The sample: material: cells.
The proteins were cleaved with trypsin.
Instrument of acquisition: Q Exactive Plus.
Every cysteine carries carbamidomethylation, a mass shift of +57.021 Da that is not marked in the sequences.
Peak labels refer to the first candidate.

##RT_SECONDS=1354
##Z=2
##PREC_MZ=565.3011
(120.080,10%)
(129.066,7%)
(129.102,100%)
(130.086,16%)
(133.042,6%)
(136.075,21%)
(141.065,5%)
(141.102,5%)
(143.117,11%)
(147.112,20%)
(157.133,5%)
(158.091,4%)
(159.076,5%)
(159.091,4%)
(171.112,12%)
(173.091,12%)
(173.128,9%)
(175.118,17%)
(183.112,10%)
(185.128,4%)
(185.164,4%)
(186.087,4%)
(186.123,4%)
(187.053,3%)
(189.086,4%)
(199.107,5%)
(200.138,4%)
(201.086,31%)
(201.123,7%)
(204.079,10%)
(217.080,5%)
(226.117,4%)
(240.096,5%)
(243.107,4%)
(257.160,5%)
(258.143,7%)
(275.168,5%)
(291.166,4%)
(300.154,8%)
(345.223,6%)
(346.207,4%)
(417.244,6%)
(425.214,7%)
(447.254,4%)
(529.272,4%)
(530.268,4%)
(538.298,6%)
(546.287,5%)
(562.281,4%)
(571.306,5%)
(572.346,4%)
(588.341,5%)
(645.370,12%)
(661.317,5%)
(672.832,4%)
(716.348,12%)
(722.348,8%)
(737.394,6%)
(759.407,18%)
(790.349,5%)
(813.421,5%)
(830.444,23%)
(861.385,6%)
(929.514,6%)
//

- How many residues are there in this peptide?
  11 residues long.

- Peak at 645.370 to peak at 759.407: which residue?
  A difference of 114.037 is observed; it matches asparagine (N), residue mass 114.043.

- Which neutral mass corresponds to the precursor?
  The m/z less the proton mass (1.00728), all multiplied by 2, is 1128.588 Da.

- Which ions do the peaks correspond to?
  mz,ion
201.086,b2
830.444,y8
759.407,y7
175.118,y1
173.091,a2
645.370,y6
300.154,b3
929.514,y9
813.421,y8-NH3
588.341,y5
158.091,y1-NH3
243.107,int. ANG

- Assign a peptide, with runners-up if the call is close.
  AEVANGSVNIR (confidence 99%)